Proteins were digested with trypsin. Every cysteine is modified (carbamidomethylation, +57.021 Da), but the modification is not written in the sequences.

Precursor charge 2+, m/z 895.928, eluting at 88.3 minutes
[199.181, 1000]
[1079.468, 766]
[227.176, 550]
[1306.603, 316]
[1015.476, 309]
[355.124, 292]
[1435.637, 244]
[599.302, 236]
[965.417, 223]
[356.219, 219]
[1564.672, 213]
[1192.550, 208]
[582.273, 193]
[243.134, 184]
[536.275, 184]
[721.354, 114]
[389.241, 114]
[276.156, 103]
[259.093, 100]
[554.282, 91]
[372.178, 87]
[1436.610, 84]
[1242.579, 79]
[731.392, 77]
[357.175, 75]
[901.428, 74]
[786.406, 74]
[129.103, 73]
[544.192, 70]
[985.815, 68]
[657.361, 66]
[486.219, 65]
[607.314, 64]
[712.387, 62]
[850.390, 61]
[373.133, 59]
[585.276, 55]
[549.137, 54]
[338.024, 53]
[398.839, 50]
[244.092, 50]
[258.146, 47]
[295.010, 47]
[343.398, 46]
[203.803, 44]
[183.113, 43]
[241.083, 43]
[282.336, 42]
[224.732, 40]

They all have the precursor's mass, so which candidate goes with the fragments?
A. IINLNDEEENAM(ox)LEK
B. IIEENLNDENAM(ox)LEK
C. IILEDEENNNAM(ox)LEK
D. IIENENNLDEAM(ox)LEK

Best fit: B

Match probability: 98%
Peak identities: y_1-H2O 129.103; a_2 199.181; b_2 227.176; internal-EE-H2O 241.083; internal-IE 243.134; internal-EN 244.092; y_2-H2O 258.146; internal-EE 259.093; y_2 276.156; internal-EEN-H2O 355.124; b_3 356.219; internal-ENL 357.175; internal-IEE 372.178; internal-EEN 373.133; y_3 389.241; internal-IEEN 486.219; y_4 536.275; b_5-NH3 582.273; b_5 599.302; y_5 607.314; y_6-CH4SO 657.361; b_6 712.387; y_6 721.354; y_7 850.390; y_8-CH4SO 901.428; y_8 965.417; y_9-CH4SO 1015.476; y_9 1079.468; y_10 1192.550; y_11 1306.603; y_12 1435.637; y_13 1564.672